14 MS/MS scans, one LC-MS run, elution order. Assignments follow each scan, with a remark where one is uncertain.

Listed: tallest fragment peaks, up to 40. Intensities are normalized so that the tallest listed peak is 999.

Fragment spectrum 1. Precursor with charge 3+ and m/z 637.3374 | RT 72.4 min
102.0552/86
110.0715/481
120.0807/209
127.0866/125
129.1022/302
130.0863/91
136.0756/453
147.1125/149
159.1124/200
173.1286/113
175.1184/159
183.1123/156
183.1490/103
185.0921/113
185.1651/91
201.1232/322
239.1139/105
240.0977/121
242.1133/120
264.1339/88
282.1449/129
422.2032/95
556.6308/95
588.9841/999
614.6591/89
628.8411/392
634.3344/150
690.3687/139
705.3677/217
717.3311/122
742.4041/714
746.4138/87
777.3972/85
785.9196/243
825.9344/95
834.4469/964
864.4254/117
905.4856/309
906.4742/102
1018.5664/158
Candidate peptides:
1. SGPPSPLPTATSFSGPRPR with an M+1 precursor	85%
Fragment ions: 175.1184 -> y1, 742.4041 -> y14++, 785.9196 -> y15++, 556.6308 -> y16+++, 588.9841 -> y17+++, 242.1133 -> b3, 825.9344 -> y16-NH3++, 264.1339 -> internal PPS-H2O, 282.1449 -> internal PPS, 120.0807 -> imm(F)

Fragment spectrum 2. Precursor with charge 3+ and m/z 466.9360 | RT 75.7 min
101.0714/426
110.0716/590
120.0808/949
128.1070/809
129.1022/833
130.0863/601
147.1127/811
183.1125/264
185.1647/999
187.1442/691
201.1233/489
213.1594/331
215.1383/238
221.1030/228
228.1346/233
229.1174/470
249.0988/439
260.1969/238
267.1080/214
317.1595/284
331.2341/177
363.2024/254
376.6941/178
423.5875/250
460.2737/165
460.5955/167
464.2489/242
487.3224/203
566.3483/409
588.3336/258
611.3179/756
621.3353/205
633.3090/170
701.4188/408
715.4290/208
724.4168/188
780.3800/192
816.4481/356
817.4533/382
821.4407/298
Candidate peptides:
1. EHLRDFLVQIK with an M+1 precursor	85%
Fragment ions: 147.1127 -> y1, 260.1969 -> y2, 487.3224 -> y4, 566.3483 -> y9++, 423.5875 -> y10+++, 267.1080 -> b2, 129.1022 -> y1-H2O, 130.0863 -> y1-NH3, 249.0988 -> b2-H2O, 633.3090 -> b5-H2O, 317.1595 -> b5-H2O++, 780.3800 -> b6-H2O, 460.5955 -> precursor-H2O+++, 101.0714 -> imm(Q), 110.0716 -> imm(H), 120.0808 -> imm(F)

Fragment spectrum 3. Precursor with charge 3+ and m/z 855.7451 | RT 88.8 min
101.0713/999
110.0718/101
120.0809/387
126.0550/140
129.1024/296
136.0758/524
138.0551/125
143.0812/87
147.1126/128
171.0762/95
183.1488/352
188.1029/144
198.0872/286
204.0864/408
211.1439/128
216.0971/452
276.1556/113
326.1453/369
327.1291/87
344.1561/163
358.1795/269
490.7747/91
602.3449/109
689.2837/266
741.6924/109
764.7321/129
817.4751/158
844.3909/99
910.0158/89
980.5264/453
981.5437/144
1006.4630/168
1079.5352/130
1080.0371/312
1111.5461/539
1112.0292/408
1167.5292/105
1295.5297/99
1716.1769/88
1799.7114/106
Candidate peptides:
1. NTQPIM[Oxidation]DTDGSYFVYSKLNVQ[Deamidated]K	85%
2. NTQPIM[Oxidation]DTDGSYFVYSKLN[Deamidated]VQK	5%
The fragments leave the site open.
Fragment ions, taking the likeliest candidate: 147.1126 -> y1, 276.1556 -> y2, 602.3449 -> y5, 817.4751 -> y7, 980.5264 -> y8, 490.7747 -> y8++, 1006.4630 -> y17++, 1111.5461 -> y19++, 216.0971 -> b2, 344.1561 -> b3, 129.1024 -> y1-H2O, 1079.5352 -> y19-CH4SO++, 198.0872 -> b2-H2O, 326.1453 -> b3-H2O, 327.1291 -> b3-NH3, 188.1029 -> a2, 183.1488 -> internal PI-CO, 211.1439 -> internal PI, 358.1795 -> internal PIM[Oxidation], 689.2837 -> internal PIM[Oxidation]DTD, 101.0713 -> imm(Q), 120.0809 -> imm(F), 136.0758 -> imm(Y), 1080.0371 -> y19-CH4SO++ isotope

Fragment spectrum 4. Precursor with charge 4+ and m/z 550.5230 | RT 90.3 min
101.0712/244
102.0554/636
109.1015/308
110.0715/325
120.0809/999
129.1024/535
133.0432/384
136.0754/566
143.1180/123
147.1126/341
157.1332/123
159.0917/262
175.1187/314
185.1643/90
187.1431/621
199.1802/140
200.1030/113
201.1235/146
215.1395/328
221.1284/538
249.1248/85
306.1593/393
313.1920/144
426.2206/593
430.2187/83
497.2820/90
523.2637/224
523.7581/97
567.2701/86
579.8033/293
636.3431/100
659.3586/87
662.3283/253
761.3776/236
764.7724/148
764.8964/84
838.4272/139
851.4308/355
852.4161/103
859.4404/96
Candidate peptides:
1. GVHIVSEHWLLEC[Carbamidomethyl]AQEYK with an M+1 precursor	70%
Fragment ions: 147.1126 -> y1, 567.2701 -> y4, 859.4404 -> b8, 430.2187 -> b8++, 523.2637 -> b9++, 579.8033 -> b10++, 636.3431 -> b11++, 129.1024 -> a2, 101.0712 -> imm(Q), 102.0554 -> imm(E), 110.0715 -> imm(H), 133.0432 -> imm(C(cam)), 136.0754 -> imm(Y), 159.0917 -> imm(W)

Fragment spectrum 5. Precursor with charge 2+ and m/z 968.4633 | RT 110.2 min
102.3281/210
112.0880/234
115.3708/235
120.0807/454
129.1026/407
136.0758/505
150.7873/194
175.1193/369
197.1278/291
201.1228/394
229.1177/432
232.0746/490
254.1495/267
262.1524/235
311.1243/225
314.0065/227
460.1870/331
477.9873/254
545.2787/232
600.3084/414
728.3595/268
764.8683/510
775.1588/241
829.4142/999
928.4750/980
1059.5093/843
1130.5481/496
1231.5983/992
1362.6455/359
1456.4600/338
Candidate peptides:
1. AC[Carbamidomethyl]LDLMTAMVTQGPEAAR with an M+1 precursor	99%
Fragment ions: 175.1193 -> y1, 600.3084 -> y6, 728.3595 -> y7, 829.4142 -> y8, 928.4750 -> y9, 1059.5093 -> y10, 1130.5481 -> y11, 1231.5983 -> y12, 1362.6455 -> y13, 232.0746 -> b2, 460.1870 -> b4, 201.1228 -> internal VT, 229.1177 -> internal LD, 112.0880 -> imm(R-NH3)

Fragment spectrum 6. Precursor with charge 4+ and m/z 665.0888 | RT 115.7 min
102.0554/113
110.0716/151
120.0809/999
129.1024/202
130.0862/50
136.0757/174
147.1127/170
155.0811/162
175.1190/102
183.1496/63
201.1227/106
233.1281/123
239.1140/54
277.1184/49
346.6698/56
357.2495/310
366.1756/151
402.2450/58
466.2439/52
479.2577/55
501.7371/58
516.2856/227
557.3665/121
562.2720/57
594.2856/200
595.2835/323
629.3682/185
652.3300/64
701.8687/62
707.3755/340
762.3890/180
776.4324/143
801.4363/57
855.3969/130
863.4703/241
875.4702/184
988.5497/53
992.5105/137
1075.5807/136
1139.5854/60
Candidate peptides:
1. DIHLDLPSTNFVC[Carbamidomethyl]KDVEDSLPIK with an M+2 precursor	98%
Fragment ions: 147.1127 -> y1, 357.2495 -> y3, 557.3665 -> y5, 801.4363 -> y7, 652.3300 -> y11++, 701.8687 -> y12++, 366.1756 -> b3, 479.2577 -> b4, 594.2856 -> b5, 707.3755 -> b6, 992.5105 -> b9, 129.1024 -> y1-H2O, 130.0862 -> y1-NH3, 201.1227 -> a2, 102.0554 -> imm(E), 110.0716 -> imm(H), 120.0809 -> imm(F), 595.2835 -> b5 isotope

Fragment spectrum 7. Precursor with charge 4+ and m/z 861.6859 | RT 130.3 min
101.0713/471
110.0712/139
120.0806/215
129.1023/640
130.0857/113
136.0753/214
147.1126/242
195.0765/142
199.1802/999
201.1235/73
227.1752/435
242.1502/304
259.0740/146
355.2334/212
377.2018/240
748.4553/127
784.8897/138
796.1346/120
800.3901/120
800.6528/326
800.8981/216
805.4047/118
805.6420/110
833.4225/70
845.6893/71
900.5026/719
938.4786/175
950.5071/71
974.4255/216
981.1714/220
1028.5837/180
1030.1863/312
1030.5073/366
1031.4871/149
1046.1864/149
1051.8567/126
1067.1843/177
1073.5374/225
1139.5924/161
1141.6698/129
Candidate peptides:
1. ILQM[Oxidation]EEEYIHQLC[Carbamidomethyl]EDIIQLKPDVVITEK with an M+1 precursor	65%
2. ILQM[Oxidation]EEEYIHQ[Deamidated]LC[Carbamidomethyl]EDIIQLKPDVVITEK	15%
Deamidation and a 13C precursor both add about 1 Da.
Fragment ions, taking the likeliest candidate: 147.1126 -> y1, 377.2018 -> y3, 900.5026 -> y8, 1141.6698 -> y10, 748.4553 -> y13++, 950.5071 -> y16++, 981.1714 -> y24+++, 1030.1863 -> y25+++, 227.1752 -> b2, 355.2334 -> b3, 974.4255 -> b15++, 129.1023 -> y1-H2O, 130.0857 -> y1-NH3, 199.1802 -> a2, 242.1502 -> internal LQ, 101.0713 -> imm(Q), 110.0712 -> imm(H), 136.0753 -> imm(Y)

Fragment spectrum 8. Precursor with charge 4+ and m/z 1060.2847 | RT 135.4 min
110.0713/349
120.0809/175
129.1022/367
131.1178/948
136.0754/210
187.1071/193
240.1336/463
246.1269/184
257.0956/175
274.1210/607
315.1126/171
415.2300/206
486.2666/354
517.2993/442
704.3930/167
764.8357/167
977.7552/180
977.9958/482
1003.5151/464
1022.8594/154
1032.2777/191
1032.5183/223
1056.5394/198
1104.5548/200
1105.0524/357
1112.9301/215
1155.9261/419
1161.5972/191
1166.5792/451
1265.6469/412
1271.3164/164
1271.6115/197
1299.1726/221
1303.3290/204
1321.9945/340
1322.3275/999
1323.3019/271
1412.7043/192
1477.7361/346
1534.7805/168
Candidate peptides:
1. LC[Carbamidomethyl]GPC[Carbamidomethyl]SVQAVVLNDKFQLPVFLDSHFVYSFSPVAGPNK with an M+1 precursor	35%
2. LC[Carbamidomethyl]GPC[Carbamidomethyl]SVQAVVLN[Deamidated]DKFQLPVFLDSHFVYSFSPVAGPNK	5%
3. LC[Carbamidomethyl]GPC[Carbamidomethyl]SVQAVVLNDKFQ[Deamidated]LPVFLDSHFVYSFSPVAGPNK	5%
Fragment ions, taking the likeliest candidate: 415.2300 -> y4, 486.2666 -> y5, 1003.5151 -> y10, 1166.5792 -> y11, 1265.6469 -> y12, 1412.7043 -> y13, 1104.5548 -> y20++, 1022.8594 -> y27+++, 1321.9945 -> y36+++, 274.1210 -> b2, 129.1022 -> y1-H2O, 1105.0524 -> b20-NH3++, 1477.7361 -> b26-H2O++, 246.1269 -> a2, 187.1071 -> internal SV, 315.1126 -> internal C[Carbamidomethyl]GP, 110.0713 -> imm(H), 120.0809 -> imm(F), 136.0754 -> imm(Y), 1322.3275 -> y36+++ isotope

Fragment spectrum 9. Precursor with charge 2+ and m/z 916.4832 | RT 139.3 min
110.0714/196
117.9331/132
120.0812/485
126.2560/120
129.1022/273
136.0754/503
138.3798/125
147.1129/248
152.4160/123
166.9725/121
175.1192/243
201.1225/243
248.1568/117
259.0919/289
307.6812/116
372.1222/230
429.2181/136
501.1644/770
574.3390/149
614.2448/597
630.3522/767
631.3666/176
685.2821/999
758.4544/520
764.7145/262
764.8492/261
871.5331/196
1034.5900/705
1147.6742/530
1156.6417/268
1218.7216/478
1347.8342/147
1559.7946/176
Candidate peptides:
1. C[Pyro-carbamidomethyl]VEELALYLKPLSSAR	70%
Fragment ions: 175.1192 -> y1, 630.3522 -> y6, 758.4544 -> y7, 871.5331 -> y8, 1034.5900 -> y9, 1147.6742 -> y10, 574.3390 -> y10++, 1218.7216 -> y11, 372.1222 -> b3, 501.1644 -> b4, 614.2448 -> b5, 685.2821 -> b6, 201.1225 -> internal LS, 259.0919 -> internal EE, 136.0754 -> imm(Y)

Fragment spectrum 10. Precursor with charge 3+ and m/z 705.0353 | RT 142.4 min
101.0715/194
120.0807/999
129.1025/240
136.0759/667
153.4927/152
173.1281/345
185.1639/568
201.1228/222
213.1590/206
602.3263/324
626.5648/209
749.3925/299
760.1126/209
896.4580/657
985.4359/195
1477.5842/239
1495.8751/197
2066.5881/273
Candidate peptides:
1. LVSSPQTIM[Oxidation]ELFFQEVAR with an M+2 precursor	60%
Fragment ions: 602.3263 -> y5, 749.3925 -> y6, 896.4580 -> y7, 213.1590 -> b2, 185.1639 -> a2, 101.0715 -> imm(Q), 120.0807 -> imm(F)

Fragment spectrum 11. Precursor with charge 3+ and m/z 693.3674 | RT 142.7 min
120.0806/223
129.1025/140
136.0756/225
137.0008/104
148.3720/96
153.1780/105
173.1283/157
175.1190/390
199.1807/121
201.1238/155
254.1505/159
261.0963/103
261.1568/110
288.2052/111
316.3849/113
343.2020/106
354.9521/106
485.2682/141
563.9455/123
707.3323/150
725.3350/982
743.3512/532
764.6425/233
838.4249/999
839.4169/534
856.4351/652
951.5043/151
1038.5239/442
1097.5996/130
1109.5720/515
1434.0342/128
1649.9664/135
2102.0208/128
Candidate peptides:
1. [Acetyl]-DKEVTGALIASLINC[Carbamidomethyl]YIR	70%
Fragment ions: 175.1190 -> y1, 288.2052 -> y2, 725.3350 -> y5, 838.4249 -> y6, 951.5043 -> y7, 1038.5239 -> y8, 1109.5720 -> y9, 743.3512 -> b7, 856.4351 -> b8, 485.2682 -> b9++, 839.4169 -> b8-NH3, 173.1283 -> internal VT-CO, 201.1238 -> internal VT, 136.0756 -> imm(Y)

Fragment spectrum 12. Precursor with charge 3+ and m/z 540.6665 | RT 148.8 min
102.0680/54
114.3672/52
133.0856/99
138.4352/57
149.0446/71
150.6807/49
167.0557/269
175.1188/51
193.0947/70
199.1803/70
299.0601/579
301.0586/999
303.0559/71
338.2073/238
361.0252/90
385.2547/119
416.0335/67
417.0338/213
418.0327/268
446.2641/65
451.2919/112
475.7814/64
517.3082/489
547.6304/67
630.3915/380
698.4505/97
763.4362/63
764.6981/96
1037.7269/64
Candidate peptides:
1. QPDLLAIGLSIIPIR with an M+1 precursor	30%
Fragment ions: 175.1188 -> y1, 385.2547 -> y3, 698.4505 -> y6

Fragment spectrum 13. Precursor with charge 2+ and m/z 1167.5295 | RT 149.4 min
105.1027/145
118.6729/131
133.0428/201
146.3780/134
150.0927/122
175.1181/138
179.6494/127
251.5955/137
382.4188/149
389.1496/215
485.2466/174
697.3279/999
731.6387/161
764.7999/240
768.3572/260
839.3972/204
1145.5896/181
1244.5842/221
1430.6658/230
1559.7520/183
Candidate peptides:
1. DLC[Carbamidomethyl]VVDAEWLYEAAPDYFR with an M+2 precursor	90%
Fragment ions: 175.1181 -> y1, 485.2466 -> y3, 697.3279 -> y5, 768.3572 -> y6, 839.3972 -> y7, 1244.5842 -> y10, 1430.6658 -> y11, 389.1496 -> b3, 133.0428 -> imm(C(cam))

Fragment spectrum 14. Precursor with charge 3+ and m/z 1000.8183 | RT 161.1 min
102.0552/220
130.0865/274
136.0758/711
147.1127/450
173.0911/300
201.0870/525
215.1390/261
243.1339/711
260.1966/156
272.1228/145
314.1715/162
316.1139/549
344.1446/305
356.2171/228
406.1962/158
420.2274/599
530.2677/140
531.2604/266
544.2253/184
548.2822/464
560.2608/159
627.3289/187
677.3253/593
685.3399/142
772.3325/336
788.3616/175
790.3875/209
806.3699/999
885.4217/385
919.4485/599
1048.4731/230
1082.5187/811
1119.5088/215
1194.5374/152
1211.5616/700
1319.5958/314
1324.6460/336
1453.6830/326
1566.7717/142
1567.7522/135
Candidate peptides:
1. AEDLDDLLYAAEILEIEYLEEQC[Carbamidomethyl]LK with an M+2 precursor	99%
Fragment ions: 147.1127 -> y1, 260.1966 -> y2, 420.2274 -> y3, 548.2822 -> y4, 677.3253 -> y5, 806.3699 -> y6, 919.4485 -> y7, 1082.5187 -> y8, 1211.5616 -> y9, 1324.6460 -> y10, 1453.6830 -> y11, 1566.7717 -> y12, 201.0870 -> b2, 316.1139 -> b3, 544.2253 -> b5, 772.3325 -> b7, 885.4217 -> b8, 1048.4731 -> b9, 1119.5088 -> b10, 1319.5958 -> b12, 130.0865 -> y1-NH3, 531.2604 -> y4-NH3, 788.3616 -> y6-H2O, 1194.5374 -> y9-NH3, 173.0911 -> a2, 215.1390 -> internal EI-CO, 243.1339 -> internal EI, 272.1228 -> internal AAE, 314.1715 -> internal AEI, 344.1446 -> internal DLD, 356.2171 -> internal EIL, 406.1962 -> internal IEY, 102.0552 -> imm(E), 136.0758 -> imm(Y)

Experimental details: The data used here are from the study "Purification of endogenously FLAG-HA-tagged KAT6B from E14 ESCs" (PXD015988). The material is from Mus musculus. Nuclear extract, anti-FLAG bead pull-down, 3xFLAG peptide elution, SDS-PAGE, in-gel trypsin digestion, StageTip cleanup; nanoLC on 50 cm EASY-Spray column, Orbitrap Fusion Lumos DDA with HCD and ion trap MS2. Experimental condition: strain: E14 embryonic stem cells; material: nuclear extract; genotype: endogenous N-terminal FLAG-HA-tagged Kat6b; treatment: FLAG affinity purification, bait KAT6B; extract: anti-FLAG pull-down eluate, in-gel trypsin digest. Protein digestion was performed with trypsin. Spectra were acquired by HCD fragmentation; the instrument was Orbitrap Fusion Lumos.